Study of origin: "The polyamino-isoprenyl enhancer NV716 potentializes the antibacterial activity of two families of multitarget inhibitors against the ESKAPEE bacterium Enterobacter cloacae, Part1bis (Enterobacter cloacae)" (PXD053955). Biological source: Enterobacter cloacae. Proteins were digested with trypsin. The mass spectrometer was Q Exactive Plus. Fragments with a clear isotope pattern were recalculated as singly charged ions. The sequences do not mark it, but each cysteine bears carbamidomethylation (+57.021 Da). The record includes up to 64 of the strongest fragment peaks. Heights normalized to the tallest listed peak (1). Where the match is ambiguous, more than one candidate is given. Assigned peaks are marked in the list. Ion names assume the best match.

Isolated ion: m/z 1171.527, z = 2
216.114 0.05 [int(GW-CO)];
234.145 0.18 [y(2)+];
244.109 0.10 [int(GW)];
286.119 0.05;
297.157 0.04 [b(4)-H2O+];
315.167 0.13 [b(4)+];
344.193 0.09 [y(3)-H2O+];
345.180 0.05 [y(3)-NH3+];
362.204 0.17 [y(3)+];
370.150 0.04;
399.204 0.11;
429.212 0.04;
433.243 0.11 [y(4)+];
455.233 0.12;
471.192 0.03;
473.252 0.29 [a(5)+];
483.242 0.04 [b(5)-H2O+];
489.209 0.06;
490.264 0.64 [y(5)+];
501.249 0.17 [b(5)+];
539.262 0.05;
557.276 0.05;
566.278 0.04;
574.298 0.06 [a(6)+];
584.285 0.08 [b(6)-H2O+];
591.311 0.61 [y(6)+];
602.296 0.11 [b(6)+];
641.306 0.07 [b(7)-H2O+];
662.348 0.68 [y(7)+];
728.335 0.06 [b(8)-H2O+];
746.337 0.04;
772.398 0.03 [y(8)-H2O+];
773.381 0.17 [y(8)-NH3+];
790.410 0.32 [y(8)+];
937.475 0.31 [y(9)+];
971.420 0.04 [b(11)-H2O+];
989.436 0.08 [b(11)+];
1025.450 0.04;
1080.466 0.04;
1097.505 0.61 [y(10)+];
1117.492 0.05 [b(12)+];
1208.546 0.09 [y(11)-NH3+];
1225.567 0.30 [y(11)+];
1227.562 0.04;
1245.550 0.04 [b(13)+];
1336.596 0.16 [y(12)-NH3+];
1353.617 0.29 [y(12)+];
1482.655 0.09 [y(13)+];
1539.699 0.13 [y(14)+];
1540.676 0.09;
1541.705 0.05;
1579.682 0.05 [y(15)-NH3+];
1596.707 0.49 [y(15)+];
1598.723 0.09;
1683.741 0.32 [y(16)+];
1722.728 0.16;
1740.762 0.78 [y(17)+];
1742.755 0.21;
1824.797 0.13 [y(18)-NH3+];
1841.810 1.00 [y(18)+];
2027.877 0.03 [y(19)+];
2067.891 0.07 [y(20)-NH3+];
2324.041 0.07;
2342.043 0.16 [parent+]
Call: SGIGWTGSGGEQQCFQATGAQSK
Certainty: high
Could also be: nothing close
Chemical formula: C97H148N30O36S
Calculated mass: 2341.0393 Da
Measured neutral mass: 2341.039 Da
Order not fixed by the main ion series: S1-G4, S22-K23